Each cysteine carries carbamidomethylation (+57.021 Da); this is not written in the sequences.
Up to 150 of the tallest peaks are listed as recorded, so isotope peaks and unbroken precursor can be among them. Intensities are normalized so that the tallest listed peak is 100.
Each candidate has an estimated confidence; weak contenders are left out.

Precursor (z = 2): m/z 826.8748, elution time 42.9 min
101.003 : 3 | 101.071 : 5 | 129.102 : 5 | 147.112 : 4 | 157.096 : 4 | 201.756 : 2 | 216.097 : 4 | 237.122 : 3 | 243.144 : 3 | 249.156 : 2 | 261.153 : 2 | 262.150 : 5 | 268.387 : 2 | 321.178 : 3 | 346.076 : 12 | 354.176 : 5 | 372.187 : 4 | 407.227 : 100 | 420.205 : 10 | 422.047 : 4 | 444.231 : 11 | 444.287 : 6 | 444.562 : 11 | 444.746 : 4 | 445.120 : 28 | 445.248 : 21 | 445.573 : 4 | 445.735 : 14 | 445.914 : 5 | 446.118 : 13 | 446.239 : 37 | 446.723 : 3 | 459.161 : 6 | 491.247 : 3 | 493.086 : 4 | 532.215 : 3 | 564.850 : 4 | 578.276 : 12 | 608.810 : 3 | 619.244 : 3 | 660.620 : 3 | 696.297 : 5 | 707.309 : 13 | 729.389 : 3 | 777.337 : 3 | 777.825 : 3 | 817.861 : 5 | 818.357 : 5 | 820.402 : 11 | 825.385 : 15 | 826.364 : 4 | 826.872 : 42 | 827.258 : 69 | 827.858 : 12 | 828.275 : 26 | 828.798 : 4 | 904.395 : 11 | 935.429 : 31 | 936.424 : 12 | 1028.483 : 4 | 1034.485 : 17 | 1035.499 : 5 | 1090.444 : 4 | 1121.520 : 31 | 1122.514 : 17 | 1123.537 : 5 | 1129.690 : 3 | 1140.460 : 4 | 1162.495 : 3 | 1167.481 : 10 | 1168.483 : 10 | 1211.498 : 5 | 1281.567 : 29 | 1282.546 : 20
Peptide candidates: {"VGSQCSVDLESASGEK": "99%"}
Mods: only the fixed ones | Calculated monoisotopic mass: 1651.7359 Da | Mass error: -0.5 ppm | Explained intensity: 35% | Backbone bonds with an ion: 12 of 15 | Protein match: Tenascin (TNC, P24821) | Protein positions: 60-75 | Protein's organism: Homo sapiens | Precursor neutral mass: 1651.735 Da
Explained peaks:
prec^2: 826.872
y9: 935.429
y11: 1121.520
y12: 1281.567
y10: 1034.485
y11+i: 1122.514
y7: 707.309
y6: 578.276
y9+i: 936.424
y8: 820.402
y4: 420.205
prec-H2O^2+i: 818.357
y13-H2O^2: 696.297
b4-H2O: 354.176
prec-H2O^2: 817.861
imm(Q): 101.071
a2: 129.102
b2: 157.096
int ASG: 216.097
b4: 372.187
y1: 147.112
y5: 491.247
y15^2: 777.337
b5: 532.215
b11: 1162.495
b6: 619.244

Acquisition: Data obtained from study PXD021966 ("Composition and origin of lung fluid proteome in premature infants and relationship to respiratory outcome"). The sample material stems from Homo sapiens. The sample: material: tracheal aspirate; clinical group: intubated premature infant with lung injury. The protease used was trypsin. Instrument: Q Exactive, HCD.